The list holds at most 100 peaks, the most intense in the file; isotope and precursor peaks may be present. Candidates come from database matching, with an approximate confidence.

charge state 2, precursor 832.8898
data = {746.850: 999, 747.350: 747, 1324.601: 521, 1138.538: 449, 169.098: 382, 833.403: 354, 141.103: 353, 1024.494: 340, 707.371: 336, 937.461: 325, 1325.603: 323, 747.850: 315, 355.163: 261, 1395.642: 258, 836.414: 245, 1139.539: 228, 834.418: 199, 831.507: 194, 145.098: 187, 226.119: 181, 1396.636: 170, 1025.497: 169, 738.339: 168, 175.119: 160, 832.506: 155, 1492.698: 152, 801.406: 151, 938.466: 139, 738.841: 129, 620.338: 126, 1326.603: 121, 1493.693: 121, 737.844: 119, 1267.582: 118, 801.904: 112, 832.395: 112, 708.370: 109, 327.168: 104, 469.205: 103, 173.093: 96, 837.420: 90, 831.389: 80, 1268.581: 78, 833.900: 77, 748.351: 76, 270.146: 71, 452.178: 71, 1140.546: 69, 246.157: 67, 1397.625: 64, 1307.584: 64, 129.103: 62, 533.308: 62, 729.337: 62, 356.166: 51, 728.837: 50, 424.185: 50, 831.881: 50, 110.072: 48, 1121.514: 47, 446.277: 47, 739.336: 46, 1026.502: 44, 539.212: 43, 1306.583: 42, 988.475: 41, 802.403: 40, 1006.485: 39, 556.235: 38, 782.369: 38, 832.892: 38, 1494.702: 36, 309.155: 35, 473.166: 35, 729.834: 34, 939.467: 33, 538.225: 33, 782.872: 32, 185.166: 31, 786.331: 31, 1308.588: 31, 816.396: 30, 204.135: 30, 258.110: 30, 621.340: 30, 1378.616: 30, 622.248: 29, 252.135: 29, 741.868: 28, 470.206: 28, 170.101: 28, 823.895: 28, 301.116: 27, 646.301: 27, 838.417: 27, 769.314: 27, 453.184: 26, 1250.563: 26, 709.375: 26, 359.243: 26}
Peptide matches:
1. TAPAGENSTESSSSLAR	0.99
PTMs: none | Chemical formula: C65H109N21O30 | Calculated monoisotopic mass: 1663.7649 Da | Neutral mass: 1663.765 Da
Matched peaks: {"141.103": "int(AP-CO)", "145.098": "a2", "169.098": "int(AP)", "170.101": "int(AP) 13C", "173.093": "b2", "175.119": "y1", "226.119": "int(PAG)", "246.157": "y2", "252.135": "b3-H2O", "258.110": "int(AGE)", "270.146": "b3", "301.116": "int(GEN)", "355.163": "int(PAGE)", "356.166": "int(PAGE) 13C", "359.243": "y3", "446.277": "y4", "469.205": "int(PAGEN)", "470.206": "int(PAGEN) 13C", "533.308": "y5", "556.235": "int(PAGENS)", "620.338": "y6", "621.340": "y6 13C", "707.371": "y7", "708.370": "y7 13C", "709.375": "y7 13C2", "737.844": "y15-H2O(2+)", "738.339": "y15-NH3(2+)", "738.841": "y15-NH3(2+) 13C", "739.336": "y15-NH3(2+) 13C2", "746.850": "y15(2+)", "747.350": "y15(2+) 13C", "747.850": "y15(2+) 13C2", "748.351": "y15(2+) 13C3", "782.369": "y16(2+)", "782.872": "y16(2+) 13C", "823.895": "p-H2O(2+)", "832.892": "p(2+)", "836.414": "y8", "837.420": "y8 13C", "838.417": "y8 13C2", "937.461": "y9", "938.466": "y9 13C", "939.467": "y9 13C2", "1006.485": "y10-H2O", "1024.494": "y10", "1025.497": "y10 13C", "1026.502": "y10 13C2", "1121.514": "y11-NH3", "1138.538": "y11", "1139.539": "y11 13C", "1140.546": "y11 13C2", "1250.563": "y12-NH3", "1267.582": "y12", "1268.581": "y12 13C", "1306.583": "y13-H2O", "1307.584": "y13-NH3", "1308.588": "y13-NH3 13C", "1324.601": "y13", "1325.603": "y13 13C", "1326.603": "y13 13C2", "1378.616": "y14-NH3", "1395.642": "y14", "1396.636": "y14 13C", "1492.698": "y15", "1493.693": "y15 13C", "1494.702": "y15 13C2"}

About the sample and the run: The proteins were cleaved with trypsin. The technique used to fragment the peptides was HCD.